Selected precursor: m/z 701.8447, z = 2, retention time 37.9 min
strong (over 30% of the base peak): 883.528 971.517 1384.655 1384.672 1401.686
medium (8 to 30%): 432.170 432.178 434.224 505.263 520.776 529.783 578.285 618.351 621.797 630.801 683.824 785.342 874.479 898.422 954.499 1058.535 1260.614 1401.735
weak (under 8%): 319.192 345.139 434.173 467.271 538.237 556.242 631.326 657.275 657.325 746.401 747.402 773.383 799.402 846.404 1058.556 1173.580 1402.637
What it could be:
- AASDSPQQLADTAK (confidence 99%)
Formula: C57H95N17O24
Precursor error: +0.9 ppm
Bonds covered: 10 of 13
Order taken from the database: T12-K14
Identified fragments: 971.517: y9+ | 529.783: y10++ | 505.263: y5+ | 1260.614: y12+ | 432.170: b5+ | 954.499: y9-NH3+ | 618.351: y6+ | 630.801: y12++ | 520.776: y10-H2O++ | 621.797: y12-H2O++ | 785.342: b8+ | 898.422: b9+ | 874.479: y8+ | 578.285: y11-H2O++ | 434.224: y4+ | 1058.556: y10+ | 746.401: y7+ | 657.275: b7+ | 319.192: y3+ | 345.139: b4+ | 1173.580: y11+ | 657.325: y13-H2O++

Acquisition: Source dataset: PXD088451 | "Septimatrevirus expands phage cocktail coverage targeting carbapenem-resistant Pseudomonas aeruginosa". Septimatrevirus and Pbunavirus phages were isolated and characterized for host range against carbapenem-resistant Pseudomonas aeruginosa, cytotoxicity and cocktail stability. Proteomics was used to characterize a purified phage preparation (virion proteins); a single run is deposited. Proteins were cut into peptides with trypsin. The mass spectrometer was timsTOF HT.